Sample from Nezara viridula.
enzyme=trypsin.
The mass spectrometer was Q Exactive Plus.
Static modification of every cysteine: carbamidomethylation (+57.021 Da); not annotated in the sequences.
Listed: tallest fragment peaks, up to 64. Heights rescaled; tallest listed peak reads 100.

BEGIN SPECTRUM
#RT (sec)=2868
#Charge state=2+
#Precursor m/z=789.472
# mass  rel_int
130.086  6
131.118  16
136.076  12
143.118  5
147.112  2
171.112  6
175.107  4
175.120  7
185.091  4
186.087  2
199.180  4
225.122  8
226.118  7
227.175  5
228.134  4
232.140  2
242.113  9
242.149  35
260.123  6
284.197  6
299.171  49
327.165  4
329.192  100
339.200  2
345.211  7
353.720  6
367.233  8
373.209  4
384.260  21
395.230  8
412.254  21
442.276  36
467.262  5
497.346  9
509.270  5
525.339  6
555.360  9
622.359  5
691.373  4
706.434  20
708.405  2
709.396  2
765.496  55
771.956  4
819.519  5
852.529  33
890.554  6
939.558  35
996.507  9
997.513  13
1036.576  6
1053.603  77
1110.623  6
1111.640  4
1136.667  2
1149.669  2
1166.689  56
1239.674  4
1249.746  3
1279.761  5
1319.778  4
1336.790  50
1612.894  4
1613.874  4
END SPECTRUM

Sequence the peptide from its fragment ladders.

The precursor ion (m/z 789.472, charge 2+) has a neutral mass of 1576.929 Da.

y series, reading in from the C-terminus, initial value water plus a proton (19.018):
y1 175.120: +156.102 = R
y2 232.140: +57.020 = G
y3 329.192: +97.052 = P
y4 442.276: +113.084 = L/I
y5 555.360: +113.084 = L/I
y7 765.496: +210.136 = possibly L/I + P
y8 852.529: +87.033 = S
y9 939.558: +87.029 = S
y10 1053.603: +114.045 = N
y11 1166.689: +113.086 = L/I
y12 1279.761: +113.072 = L/I
y13 1336.790: +57.029 = G
Last y -> MH+ (whole peptide): 241.15 = possibly L/I + Q

b fragments, read from the N-terminus, starting with one proton (1.007):
b2 242.149: +241.142 = possibly L/I + Q
b3 299.171: +57.022 = G
b4 412.254: +113.083 = L/I
b5 525.339: +113.085 = L/I
b(n) 1136.667: +611.328 = a gap of unknown composition
b(n) 1249.746: +113.079 = L/I
End of the b ladder to MH+ - H2O: 310.18 = a gap of unknown composition

Sequence with mass gaps: <gap 241.142>GLLNSS<gap 210.136>LLPGR. Read L as L or I.

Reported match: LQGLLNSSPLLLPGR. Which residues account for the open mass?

LQ accounts for the 241.142 gap (calc. 241.143).
PL accounts for the 210.136 gap (calc. 210.137).
The peptide's calculated mass is 1576.930 Da.

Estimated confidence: firm, 99%
Explained peaks:
- 175.120: y1
- 232.140: y2
- 329.192: y3
- 442.276: y4
- 555.360: y5
- 765.496: y7
- 852.529: y8
- 939.558: y9
- 1053.603: y10
- 1166.689: y11
- 1279.761: y12
- 1336.790: y13
- 242.149: b2
- 299.171: b3
- 412.254: b4
- 525.339: b5
- 1136.667: b11
- 1249.746: b12
- 1036.576: y10-NH3
- 1149.669: y11-NH3
- 225.122: b2-NH3
- 395.230: b4-NH3
- 622.359: b6-NH3
- 708.405: b7-H2O
- 384.260: a4
- 497.346: a5
- 143.118: internal GL-CO
- 171.112: internal GL
- 185.091: internal SP
- 186.087: internal QG
- 199.180: internal LL-CO
- 227.175: internal LL
- 228.134: internal LN
- 284.197: internal GLL
Apparently also in the isolation window: TTGIVLDSGDGVSHTVPIYEGYALPHAILR (4+), giving b3 260.123, b4 373.209, y6 706.434, y7 819.519, y8 890.554, y11 1239.674